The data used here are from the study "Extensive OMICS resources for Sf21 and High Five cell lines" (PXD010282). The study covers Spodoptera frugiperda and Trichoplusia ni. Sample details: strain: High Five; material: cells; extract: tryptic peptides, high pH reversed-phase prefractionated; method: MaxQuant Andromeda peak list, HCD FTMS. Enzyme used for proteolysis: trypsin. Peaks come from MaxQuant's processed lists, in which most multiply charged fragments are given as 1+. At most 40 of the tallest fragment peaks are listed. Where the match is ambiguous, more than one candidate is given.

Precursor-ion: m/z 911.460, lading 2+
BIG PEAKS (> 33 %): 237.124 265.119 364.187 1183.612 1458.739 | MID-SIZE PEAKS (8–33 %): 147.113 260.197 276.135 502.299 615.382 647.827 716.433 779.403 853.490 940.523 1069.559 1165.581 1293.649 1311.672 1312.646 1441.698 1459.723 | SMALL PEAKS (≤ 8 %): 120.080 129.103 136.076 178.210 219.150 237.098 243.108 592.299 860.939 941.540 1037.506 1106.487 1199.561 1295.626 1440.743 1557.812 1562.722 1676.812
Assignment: TYVFQNESHTLGNALK (prob. 0.99)
Molecular formula: C81H124N22O26
Theoretical neutral mass: 1820.9057 Da
Backbone bonds with an ion: 13 of 15
Residues the ladder does not order: G12-A14
Annotated peaks: 147.113 y_1; 260.197 y_2; 502.299 y_5; 615.382 y_6; 716.433 y_7; 853.490 y_8; 940.523 y_9; 1069.559 y_10; 1183.612 y_11; 592.299 y_11(2+); 1311.672 y_12; 1458.739 y_13; 1557.812 y_14; 779.403 y_14(2+); 860.939 y_15(2+); 265.119 b_2; 364.187 b_3; 1106.487 b_9; 1562.722 b_14; 129.103 y_1-H2O; 1165.581 y_11-H2O; 1293.649 y_12-H2O; 647.827 y_12-NH3(2+); 1440.743 y_13-H2O; 1441.698 y_13-NH3; 237.124 a_2; 243.108 int. QN; 276.135 int. FQ; 120.080 imm. F; 136.076 imm. Y